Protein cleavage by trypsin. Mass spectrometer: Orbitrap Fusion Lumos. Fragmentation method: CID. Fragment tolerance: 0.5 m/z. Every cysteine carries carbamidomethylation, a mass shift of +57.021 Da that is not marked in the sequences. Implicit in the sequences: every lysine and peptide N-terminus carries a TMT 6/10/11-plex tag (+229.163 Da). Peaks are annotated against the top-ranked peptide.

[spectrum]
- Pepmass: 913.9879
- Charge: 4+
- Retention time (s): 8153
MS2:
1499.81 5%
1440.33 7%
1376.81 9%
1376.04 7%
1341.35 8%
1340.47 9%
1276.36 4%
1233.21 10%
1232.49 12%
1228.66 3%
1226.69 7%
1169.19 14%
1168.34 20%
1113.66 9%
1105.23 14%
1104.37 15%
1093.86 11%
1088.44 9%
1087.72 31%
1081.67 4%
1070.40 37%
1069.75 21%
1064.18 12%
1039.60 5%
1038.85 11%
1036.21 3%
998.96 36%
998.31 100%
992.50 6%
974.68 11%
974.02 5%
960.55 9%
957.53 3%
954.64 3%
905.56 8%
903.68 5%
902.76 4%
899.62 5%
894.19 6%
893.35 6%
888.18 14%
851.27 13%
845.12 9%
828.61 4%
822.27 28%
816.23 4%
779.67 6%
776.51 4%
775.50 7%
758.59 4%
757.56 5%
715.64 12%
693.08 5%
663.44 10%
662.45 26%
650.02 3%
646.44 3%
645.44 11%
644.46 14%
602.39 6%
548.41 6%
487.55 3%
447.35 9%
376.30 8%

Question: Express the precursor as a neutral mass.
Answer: 3651.922 Da = 4 × (m/z − 1.00728).

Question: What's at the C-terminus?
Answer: Lysine (K)

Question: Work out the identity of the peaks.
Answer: y1 +K (376.30) | y2 +A (447.35) | y3 +T (548.41) | y4 +N (662.45) | y5 +I (775.50) | y6 +Q (903.68) | y7 +A (974.68) | b13++ (974.02) | b14++ +E (1038.85) | b15++ +M (1104.37) | b16++ +Q (1168.34) | b17++ +Q (1232.49) | b19++ +SE (1340.47) | b20++ +A (1376.04) | y4-H2O (644.46) | y5-H2O (757.56) | y7-NH3 (957.53) | y13-H2O++ (845.12) | b8-H2O (1113.66) | y4 iso1 (663.44) | y5 iso1 (776.51)

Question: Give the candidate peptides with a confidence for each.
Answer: DVYAVLQLEAEEKEMQQSEAQINTAK - almost certain

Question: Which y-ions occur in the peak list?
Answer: y1, y2, y3, y4, y5, y6 and y7.